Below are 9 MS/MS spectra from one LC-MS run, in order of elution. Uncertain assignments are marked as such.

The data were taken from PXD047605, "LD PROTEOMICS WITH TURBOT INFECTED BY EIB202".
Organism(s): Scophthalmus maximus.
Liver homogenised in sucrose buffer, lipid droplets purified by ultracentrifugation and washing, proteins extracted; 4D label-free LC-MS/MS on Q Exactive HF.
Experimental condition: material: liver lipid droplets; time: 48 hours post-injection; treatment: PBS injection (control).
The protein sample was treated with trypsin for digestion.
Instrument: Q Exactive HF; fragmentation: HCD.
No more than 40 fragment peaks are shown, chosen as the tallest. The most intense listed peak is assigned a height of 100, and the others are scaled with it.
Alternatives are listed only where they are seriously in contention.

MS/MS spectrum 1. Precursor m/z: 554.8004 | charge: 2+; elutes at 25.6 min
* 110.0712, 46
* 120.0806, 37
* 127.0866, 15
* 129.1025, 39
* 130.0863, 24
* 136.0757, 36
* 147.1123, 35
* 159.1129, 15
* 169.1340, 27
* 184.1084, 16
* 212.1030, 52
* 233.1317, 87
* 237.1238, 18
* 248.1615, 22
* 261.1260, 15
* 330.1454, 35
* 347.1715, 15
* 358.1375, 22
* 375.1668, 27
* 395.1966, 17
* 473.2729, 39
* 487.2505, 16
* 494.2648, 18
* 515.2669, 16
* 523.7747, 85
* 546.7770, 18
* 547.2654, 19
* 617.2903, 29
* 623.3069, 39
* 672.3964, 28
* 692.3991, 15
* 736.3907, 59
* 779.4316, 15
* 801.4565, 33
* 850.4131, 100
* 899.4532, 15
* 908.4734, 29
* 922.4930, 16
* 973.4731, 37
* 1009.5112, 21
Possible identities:
  VSTEMTLTVK - 90%
PTMs: none; Bonds covered: 4 of 9; Order not shown by the fragments: T3-E4, M5-V9
Assigned peaks: 147.1123 = y1, 692.3991 = y6, 922.4930 = y8, 1009.5112 = y9, 129.1025 = y1-H2O, 130.0863 = y1-NH3, 159.1129 = a2

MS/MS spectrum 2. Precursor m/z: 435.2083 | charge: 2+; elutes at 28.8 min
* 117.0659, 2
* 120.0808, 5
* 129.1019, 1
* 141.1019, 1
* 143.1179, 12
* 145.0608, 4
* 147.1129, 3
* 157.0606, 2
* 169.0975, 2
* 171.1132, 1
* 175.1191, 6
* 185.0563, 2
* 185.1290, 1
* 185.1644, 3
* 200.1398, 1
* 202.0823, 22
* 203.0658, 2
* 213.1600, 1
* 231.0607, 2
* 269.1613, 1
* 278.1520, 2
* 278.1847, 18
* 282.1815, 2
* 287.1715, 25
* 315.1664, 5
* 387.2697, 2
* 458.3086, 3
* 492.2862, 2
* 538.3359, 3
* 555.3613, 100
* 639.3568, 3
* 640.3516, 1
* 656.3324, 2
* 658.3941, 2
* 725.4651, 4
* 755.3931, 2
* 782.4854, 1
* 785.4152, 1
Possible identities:
  DDFTIMK - 90%
PTMs: none; Bonds covered: 4 of 6; Order not shown by the fragments: T4-I5
Assigned peaks: 147.1129 = y1, 278.1520 = y2, 492.2862 = y4, 639.3568 = y5, 231.0607 = b2, 129.1019 = y1-H2O, 203.0658 = a2, 120.0808 = immonium F

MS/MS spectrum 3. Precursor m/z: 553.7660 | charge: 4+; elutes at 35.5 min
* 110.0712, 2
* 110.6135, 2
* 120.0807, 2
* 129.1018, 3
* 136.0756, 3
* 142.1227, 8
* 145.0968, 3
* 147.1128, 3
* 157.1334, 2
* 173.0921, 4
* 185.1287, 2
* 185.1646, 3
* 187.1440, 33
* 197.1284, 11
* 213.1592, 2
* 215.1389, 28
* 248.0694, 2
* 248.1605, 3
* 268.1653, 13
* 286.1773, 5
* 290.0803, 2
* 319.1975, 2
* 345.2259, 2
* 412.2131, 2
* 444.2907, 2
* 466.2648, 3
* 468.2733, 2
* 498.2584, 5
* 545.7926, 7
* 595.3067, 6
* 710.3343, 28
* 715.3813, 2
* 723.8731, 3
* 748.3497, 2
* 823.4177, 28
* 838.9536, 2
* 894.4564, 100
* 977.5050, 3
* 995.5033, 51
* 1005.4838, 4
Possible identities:
  SC(cam)C(cam)EFVQQHLDHNLVLGR - 60%
  other - 40%
Assigned peaks: 345.2259 = y3, 444.2907 = y4, 715.3813 = y12(2+), 248.0694 = b2, 894.4564 = y15-NH3(2+), 110.0712 = immonium H, 120.0807 = immonium F

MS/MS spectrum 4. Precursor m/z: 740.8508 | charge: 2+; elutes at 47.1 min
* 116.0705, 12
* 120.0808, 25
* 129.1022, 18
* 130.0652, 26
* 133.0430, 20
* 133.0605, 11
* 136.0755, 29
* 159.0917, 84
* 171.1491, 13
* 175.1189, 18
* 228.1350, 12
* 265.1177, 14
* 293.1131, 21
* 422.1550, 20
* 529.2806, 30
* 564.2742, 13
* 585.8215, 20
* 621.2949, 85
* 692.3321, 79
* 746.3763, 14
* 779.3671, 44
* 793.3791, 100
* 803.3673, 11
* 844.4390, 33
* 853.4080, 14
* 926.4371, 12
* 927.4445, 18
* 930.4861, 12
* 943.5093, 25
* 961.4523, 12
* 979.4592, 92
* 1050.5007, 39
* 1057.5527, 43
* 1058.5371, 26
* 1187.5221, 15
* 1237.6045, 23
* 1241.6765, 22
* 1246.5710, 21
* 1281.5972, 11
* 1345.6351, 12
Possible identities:
  DQGSYEDIVEGLR - 90%
PTMs: none; Bonds covered: 3 of 12; Order not shown by the fragments: D1-Q2, G3-Y5, E6-L12
Assigned peaks: 175.1189 = y1, 930.4861 = y8, 1237.6045 = y11, 136.0755 = immonium Y

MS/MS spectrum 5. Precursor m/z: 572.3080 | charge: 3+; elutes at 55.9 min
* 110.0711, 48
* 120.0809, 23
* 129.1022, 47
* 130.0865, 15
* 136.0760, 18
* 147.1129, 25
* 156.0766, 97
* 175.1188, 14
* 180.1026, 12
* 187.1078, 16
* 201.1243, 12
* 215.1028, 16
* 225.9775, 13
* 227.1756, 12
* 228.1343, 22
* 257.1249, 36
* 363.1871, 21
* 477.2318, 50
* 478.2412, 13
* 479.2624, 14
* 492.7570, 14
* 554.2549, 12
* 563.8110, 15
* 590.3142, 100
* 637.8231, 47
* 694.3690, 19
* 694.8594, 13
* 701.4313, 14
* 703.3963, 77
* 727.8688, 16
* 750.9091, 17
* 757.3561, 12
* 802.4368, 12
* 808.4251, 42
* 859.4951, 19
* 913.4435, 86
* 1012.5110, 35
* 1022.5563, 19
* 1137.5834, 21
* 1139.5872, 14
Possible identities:
  VDLLHDYGVILNSEK - 99%
PTMs: none; Bonds covered: 13 of 14; Order not shown by the fragments: S13-E14
Assigned peaks: 147.1129 = y1, 363.1871 = y3, 477.2318 = y4, 590.3142 = y5, 703.3963 = y6, 859.4951 = y8, 1022.5563 = y9, 1137.5834 = y10, 637.8231 = y11(2+), 694.3690 = y12(2+), 750.9091 = y13(2+), 808.4251 = y14(2+), 215.1028 = b2, 913.4435 = b8, 1012.5110 = b9, 129.1022 = y1-H2O, 130.0865 = y1-NH3, 187.1078 = a2, 227.1756 = int LL, 228.1343 = int LN, 479.2624 = int DLLH, 110.0711 = immonium H, 136.0760 = immonium Y

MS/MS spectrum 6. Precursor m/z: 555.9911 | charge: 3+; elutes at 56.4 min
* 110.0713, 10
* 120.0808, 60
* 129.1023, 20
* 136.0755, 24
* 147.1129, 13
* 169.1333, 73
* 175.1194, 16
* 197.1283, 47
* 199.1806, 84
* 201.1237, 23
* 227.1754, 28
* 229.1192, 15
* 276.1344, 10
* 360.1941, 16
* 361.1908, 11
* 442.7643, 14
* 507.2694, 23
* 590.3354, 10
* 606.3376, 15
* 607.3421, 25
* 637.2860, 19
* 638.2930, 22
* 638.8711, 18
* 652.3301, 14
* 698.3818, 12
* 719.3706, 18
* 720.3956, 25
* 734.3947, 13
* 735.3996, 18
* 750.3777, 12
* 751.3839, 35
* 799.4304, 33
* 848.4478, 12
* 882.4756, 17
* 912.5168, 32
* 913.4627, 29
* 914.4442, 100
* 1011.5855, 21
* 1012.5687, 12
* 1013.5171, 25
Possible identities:
  LLGVNGTVLTEALTHK - 90%
PTMs: none; Bonds covered: 6 of 15; Order not shown by the fragments: G3-T7, E11-H15
Assigned peaks: 147.1129 = y1, 698.3818 = y6, 799.4304 = y7, 912.5168 = y8, 1011.5855 = y9, 720.3956 = y14(2+), 227.1754 = b2, 129.1023 = y1-H2O, 199.1806 = a2, 110.0713 = immonium H

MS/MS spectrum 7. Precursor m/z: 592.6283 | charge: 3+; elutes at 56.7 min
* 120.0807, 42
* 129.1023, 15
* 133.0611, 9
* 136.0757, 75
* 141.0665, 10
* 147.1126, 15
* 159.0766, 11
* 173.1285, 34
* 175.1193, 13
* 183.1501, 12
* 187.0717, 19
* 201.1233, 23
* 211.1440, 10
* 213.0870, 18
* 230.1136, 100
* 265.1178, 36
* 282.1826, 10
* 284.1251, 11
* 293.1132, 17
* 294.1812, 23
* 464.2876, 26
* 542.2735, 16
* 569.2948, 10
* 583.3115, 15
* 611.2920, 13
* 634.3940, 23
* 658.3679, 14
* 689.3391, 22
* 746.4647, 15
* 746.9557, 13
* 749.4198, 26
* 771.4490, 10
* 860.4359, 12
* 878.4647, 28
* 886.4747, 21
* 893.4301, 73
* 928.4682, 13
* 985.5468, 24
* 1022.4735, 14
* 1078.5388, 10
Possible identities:
  ADPLATEAEEDGIAVFK - 99%
PTMs: none; Bonds covered: 10 of 16; Order not shown by the fragments: A1-D2, L4-T6, A8-E9, G12-I13, A14-V15
Assigned peaks: 147.1126 = y1, 294.1812 = y2, 464.2876 = y4, 634.3940 = y6, 749.4198 = y7, 878.4647 = y8, 1078.5388 = y10, 187.0717 = b2, 284.1251 = b3, 569.2948 = b6, 129.1023 = y1-H2O, 159.0766 = a2, 282.1826 = int PLA, 583.3115 = int PLATEA, 120.0807 = immonium F
Apparently also in the isolation window: YEGFFGFYR, charge 2, m/z 593.27; its peaks: 175.1193 = y1, 293.1132 = b2, 542.2735 = y4, 689.3391 = y5, 893.4301 = y7, 1022.4735 = y8

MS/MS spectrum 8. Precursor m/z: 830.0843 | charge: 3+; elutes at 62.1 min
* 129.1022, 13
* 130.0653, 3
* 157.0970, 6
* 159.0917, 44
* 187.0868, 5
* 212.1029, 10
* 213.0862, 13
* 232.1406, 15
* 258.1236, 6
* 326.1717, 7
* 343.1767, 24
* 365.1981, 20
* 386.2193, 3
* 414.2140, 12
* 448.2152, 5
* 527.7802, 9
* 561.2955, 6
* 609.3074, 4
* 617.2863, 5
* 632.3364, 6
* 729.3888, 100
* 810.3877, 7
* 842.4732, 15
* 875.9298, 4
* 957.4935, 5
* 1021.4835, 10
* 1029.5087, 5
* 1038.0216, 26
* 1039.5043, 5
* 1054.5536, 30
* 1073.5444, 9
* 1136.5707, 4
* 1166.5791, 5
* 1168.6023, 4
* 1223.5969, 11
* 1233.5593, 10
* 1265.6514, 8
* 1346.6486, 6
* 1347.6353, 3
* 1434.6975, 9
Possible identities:
  GVWAPNLHFNSPNPDIPALTDGR - 99%
PTMs: none; Bonds covered: 15 of 22; Order not shown by the fragments: G1-V2, P5-L7, H8-N10, T20-D21, G22-R23
Assigned peaks: 232.1406 = y2, 448.2152 = y4, 561.2955 = y5, 632.3364 = y6, 729.3888 = y7, 365.1981 = y7(2+), 842.4732 = y8, 957.4935 = y9, 1054.5536 = y10, 527.7802 = y10(2+), 1168.6023 = y11, 1265.6514 = y12, 875.9298 = y16(2+), 1038.0216 = y19(2+), 1073.5444 = y20(2+), 1166.5791 = y21(2+), 157.0970 = b2, 343.1767 = b3, 414.2140 = b4, 1136.5707 = b10, 1223.5969 = b11, 1434.6975 = b13, 1029.5087 = y19-NH3(2+), 129.1022 = a2, 386.2193 = a4, 212.1029 = int PN, 213.0862 = int PD, 258.1236 = int WA, 326.1717 = int PDI, 159.0917 = immonium W

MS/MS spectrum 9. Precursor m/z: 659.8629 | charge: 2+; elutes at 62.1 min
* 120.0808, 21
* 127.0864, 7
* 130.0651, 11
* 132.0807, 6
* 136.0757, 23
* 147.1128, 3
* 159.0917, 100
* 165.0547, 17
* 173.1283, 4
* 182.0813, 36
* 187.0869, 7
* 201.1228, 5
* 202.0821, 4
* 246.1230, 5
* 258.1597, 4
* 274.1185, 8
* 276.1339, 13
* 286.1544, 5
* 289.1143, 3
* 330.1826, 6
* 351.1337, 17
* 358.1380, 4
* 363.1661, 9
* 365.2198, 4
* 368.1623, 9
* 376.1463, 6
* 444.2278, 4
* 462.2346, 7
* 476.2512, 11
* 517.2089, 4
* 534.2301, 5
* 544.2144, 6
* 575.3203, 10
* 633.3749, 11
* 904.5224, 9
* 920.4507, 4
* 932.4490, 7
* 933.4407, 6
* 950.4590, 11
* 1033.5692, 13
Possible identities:
  VWESAIPLTFR - 90%
PTMs: none; Bonds covered: 3 of 10; Order not shown by the fragments: V1-W2, S4-I6, P7-R11
Assigned peaks: 633.3749 = y5, 904.5224 = y8, 1033.5692 = y9, 286.1544 = b2, 365.2198 = y6-NH3(2+), 258.1597 = a2, 120.0808 = immonium F, 159.0917 = immonium W